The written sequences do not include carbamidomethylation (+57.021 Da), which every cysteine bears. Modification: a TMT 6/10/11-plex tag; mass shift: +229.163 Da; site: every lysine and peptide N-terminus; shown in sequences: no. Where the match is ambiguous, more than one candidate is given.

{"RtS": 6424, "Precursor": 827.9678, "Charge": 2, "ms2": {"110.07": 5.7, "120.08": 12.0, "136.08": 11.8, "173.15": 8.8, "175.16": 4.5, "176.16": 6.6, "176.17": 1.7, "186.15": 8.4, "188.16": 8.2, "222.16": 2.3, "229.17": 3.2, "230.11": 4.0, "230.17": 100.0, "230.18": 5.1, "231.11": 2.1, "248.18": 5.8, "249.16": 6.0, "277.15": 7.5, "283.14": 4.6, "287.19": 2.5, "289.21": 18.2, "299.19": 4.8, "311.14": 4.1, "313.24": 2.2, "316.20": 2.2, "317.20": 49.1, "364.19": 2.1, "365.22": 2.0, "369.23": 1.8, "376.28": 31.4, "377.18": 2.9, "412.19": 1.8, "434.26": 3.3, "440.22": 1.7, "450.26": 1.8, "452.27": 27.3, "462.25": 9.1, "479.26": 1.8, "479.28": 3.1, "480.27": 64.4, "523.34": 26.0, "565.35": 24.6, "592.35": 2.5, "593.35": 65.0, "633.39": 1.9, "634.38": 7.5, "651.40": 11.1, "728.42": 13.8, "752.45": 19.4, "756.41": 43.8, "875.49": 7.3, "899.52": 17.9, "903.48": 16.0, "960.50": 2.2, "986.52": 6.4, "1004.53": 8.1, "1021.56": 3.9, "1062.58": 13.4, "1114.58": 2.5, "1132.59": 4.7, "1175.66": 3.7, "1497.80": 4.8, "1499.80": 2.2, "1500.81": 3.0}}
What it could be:
  SYLYFTQFK (confident)
Modified residues: only the fixed ones
Formula: C76[13C]8H121N13[15N]2O19
Calculated monoisotopic mass: 1653.9172 Da
Share of listed intensity explained: 86%
Backbone bonds with an ion: 8 of 8
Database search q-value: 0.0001
Species: Homo sapiens
Order taken from the database: none
Annotation:
| m/z | ion |
|---|---|
| 230.17 | tag ion |
| 593.35 | b3 |
| 480.27 | b2 |
| 317.20 | b1 |
| 756.41 | b4 |
| 376.28 | y1 |
| 452.27 | a2 |
| 523.34 | y2 |
| 565.35 | a3 |
| 752.45 | y4 |
| 289.21 | a1 |
| 899.52 | y5 |
| 903.48 | b5 |
| 728.42 | a4 |
| 1062.58 | y6 |
| 120.08 | F immonium |
| 136.08 | Y immonium |
| 651.40 | y3 |
| 462.25 | b2-H2O |
| 1004.53 | b6 |
| 277.15 | YL internal |
| 634.38 | y3-NH3 |
| 875.49 | a5 |
| 986.52 | b6-H2O |
| 249.16 | YL-CO internal |
| 1132.59 | b7 |
| 283.14 | YF-CO internal |
| 311.14 | YF internal |
| 230.11 | TQ internal |
| 1175.66 | y7 |
| 377.18 | FTQ internal |
| 1114.58 | b7-H2O |
| 633.39 | y3-H2O |
| 412.19 | YFT internal |
| 440.22 | YLY internal |

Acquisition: The sample was prepared from Homo sapiens. The protease here was trypsin. Spectra from Q Exactive HF, fragmentation method HCD.